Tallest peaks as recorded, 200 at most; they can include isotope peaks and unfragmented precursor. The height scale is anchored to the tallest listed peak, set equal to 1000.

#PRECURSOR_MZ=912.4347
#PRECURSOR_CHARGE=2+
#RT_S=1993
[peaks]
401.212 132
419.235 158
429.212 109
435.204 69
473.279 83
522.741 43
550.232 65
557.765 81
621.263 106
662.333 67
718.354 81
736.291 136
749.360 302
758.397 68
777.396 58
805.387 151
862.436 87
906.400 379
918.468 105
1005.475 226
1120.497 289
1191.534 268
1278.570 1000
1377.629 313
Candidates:
1. EIGFVSADVGLDADNC[+71.0371]K (0.75)
2. other (0.25)
Ion assignments: y12 (1278.57); y8 (906.40); y13 (1377.63); y10 (1120.50); y11 (1191.53); y9 (1005.48); y6 (736.29); b4-H2O (429.21); y5 (621.26); b9 (918.47); y3 (435.20); y4 (550.23)

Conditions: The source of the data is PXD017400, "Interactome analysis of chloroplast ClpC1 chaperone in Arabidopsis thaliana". Organism of origin: Arabidopsis thaliana. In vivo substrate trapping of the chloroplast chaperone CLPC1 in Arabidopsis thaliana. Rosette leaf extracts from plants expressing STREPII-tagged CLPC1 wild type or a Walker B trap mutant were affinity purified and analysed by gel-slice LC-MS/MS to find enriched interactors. Protease used: trypsin. The peptides were measured on Q Exactive.